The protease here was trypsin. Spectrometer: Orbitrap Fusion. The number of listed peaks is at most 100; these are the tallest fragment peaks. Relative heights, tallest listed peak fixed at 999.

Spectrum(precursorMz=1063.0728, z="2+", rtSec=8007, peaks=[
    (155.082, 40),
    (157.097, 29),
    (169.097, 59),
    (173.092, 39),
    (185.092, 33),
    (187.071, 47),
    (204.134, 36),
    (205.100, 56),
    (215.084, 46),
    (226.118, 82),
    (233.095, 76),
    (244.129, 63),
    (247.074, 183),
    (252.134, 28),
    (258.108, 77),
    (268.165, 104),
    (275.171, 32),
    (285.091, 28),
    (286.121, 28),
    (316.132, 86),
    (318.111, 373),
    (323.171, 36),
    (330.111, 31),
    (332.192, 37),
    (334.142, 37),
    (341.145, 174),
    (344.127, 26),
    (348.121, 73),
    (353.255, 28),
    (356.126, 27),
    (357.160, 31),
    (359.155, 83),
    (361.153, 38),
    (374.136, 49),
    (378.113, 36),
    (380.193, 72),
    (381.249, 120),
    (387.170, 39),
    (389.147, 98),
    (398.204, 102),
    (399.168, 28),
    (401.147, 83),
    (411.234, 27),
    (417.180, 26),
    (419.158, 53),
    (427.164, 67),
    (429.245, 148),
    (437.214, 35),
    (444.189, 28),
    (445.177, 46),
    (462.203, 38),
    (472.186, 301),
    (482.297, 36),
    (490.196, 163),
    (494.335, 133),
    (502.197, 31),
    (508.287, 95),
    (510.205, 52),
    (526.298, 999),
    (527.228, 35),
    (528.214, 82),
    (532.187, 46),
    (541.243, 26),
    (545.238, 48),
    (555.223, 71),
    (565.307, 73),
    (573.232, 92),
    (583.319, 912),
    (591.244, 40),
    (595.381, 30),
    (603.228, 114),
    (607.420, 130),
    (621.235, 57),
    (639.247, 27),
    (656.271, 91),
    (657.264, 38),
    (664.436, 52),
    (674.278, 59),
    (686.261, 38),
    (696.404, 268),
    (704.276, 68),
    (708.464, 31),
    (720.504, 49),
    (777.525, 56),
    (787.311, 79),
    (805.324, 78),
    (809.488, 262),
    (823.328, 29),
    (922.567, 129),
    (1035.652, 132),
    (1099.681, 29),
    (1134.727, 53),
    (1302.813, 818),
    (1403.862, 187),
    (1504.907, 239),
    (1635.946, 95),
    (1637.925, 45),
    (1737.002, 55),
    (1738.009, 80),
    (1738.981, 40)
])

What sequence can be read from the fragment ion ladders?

Taking the precursor at m/z 1063.0728 with its charge of 2+, we get a neutral mass of 2124.131 Da.

y series read C-terminus first; origin at water plus a proton (19.018):
y2 204.134: +185.116 = a gap, perhaps G + K
y3 275.171: +71.037 = A
y4 332.192: +57.021 = G
y5 429.245: +97.053 = P
y6 526.298: +97.053 = P
y7 583.319: +57.021 = G
y8 696.404: +113.085 = L/I
y9 809.488: +113.084 = L/I
y10 922.567: +113.079 = L/I
y11 1035.652: +113.085 = L/I
y12 1134.727: +99.075 = V
y14 1302.813: +168.086 = a gap, perhaps A + P
y15 1403.862: +101.049 = T
y16 1504.907: +101.045 = T
y17 1635.946: +131.039 = M
y18 1737.002: +101.056 = T
How far from the last y ion to MH+? 388.14 = an unread stretch

b series, N-terminal residue first, counted from a proton (1.007):
b2 247.074: +246.067 = a gap, perhaps D + M
b3 318.111: +71.037 = A
b4 389.147: +71.036 = A
b5 490.196: +101.049 = T
b6 621.235: +131.039 = M
b8 823.328: +202.093 = a gap, perhaps A + M, or T + T

What the steps support is [246.067 Da]AATMTT[168.086 Da]VLLLLGPPGA[185.116 Da]; they leave the rest open. I and L are not distinguished.

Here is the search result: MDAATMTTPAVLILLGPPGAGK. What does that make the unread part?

246.067 = MD (calculated 246.067)
168.086 = PA (calculated 168.090)
185.116 = GK (calculated 185.116)
The whole peptide comes to 2124.132 Da, against 2124.131 measured.

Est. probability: 99%
Labelled peaks: 155.082 [int. GP], 169.097 [int. PA], 173.092 [int. AT], 187.071 [int. DA], 204.134 [y(2)+], 205.100 [int. TM-CO], 215.084 [int. TM-H2O], 226.118 [int. PGA], 233.095 [int. TM], 244.129 [int. AAT], 247.074 [b(2)+], 252.134 [int. GPP], 258.108 [int. DAA], 268.165 [int. PAV], 275.171 [y(3)+], 316.132 [int. TMT-H2O], 318.111 [b(3)+], 323.171 [int. PPGA], 332.192 [y(4)+], 334.142 [int. TMT], 359.155 [int. DAAT], 361.153 [a(4)+], 380.193 [int. PPGAG], 381.249 [int. PAVL], 389.147 [b(4)+], 429.245 [y(5)+], 462.203 [a(5)+], 472.186 [b(5)-H2O+], 490.196 [b(5)+], 494.335 [int. PAVLI], 526.298 [y(6)+], 583.319 [y(7)+], 603.228 [b(6)-H2O+], 607.420 [int. PAVLIL], 621.235 [b(6)+], 696.404 [y(8)+], 704.276 [b(7)-H2O+], 805.324 [b(8)-H2O+], 809.488 [y(9)+], 823.328 [b(8)+], 922.567 [y(10)+], 1035.652 [y(11)+], 1134.727 [y(12)+], 1302.813 [y(14)+], 1403.862 [y(15)+], 1504.907 [y(16)+], 1635.946 [y(17)+], 1737.002 [y(18)+], 1738.009 [y(18)+ M+1]